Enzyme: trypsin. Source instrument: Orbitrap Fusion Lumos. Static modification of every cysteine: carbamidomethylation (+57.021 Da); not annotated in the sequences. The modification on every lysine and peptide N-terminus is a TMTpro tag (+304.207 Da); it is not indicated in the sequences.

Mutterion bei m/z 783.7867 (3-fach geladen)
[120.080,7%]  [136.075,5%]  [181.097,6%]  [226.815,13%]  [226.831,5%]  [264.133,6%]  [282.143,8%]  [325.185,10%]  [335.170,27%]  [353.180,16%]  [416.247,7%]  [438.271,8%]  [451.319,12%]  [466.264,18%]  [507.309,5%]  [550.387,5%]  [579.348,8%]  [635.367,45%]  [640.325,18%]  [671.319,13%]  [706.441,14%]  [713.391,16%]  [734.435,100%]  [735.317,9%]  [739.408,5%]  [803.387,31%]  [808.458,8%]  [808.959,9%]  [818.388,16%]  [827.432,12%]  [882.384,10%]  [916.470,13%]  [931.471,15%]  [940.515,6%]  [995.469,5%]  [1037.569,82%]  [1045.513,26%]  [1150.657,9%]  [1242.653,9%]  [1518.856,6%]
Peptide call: TTQVPPSALLPLNPEQLAR (very high, 99%)
Mods: only the fixed ones
Mass error: -0.2 ppm
Matched intensity: 60%
Backbone bonds with an ion: 9 of 18
Measured neutral mass: 2348.338 Da
Order not fixed by the main ion series: T1-T2, P6-L9, P14-R19
Ions assigned:
[120.080,7%][none]  [136.075,5%][none]  [181.097,6%][none]  [226.815,13%][none]  [226.831,5%][none]  [264.133,6%][internal PPS-H2O]  [282.143,8%][internal PPS]  [325.185,10%][internal QVP]  [335.170,27%][none]  [353.180,16%][internal PPSA]  [416.247,7%][none]  [438.271,8%][internal LPLN]  [451.319,12%][none]  [466.264,18%][internal PPSAL]  [507.309,5%][b2+]  [550.387,5%][none]  [579.348,8%][internal PPSALL]  [635.367,45%][b3+]  [640.325,18%][none]  [671.319,13%][none]  [706.441,14%][a4+]  [713.391,16%][y6+]  [734.435,100%][b4+]  [735.317,9%][none]  [739.408,5%][none]  [803.387,31%][none]  [808.458,8%][y15++]  [808.959,9%][y15++ isotope]  [818.388,16%][none]  [827.432,12%][y7+]  [882.384,10%][none]  [916.470,13%][none]  [931.471,15%][none]  [940.515,6%][y8+]  [995.469,5%][none]  [1037.569,82%][y9+]  [1045.513,26%][none]  [1150.657,9%][y10+]  [1242.653,9%][none]  [1518.856,6%][y14+]
Another precursor seems to contribute: DGYYLEPTILFGQNNM[+15.9949]R (3+, m/z 784.39): 640.33: b3+, 735.32: y6+, 803.39: b4+, 882.38: y7+, 916.47: b5+, 995.47: y8+, 1045.51: b6+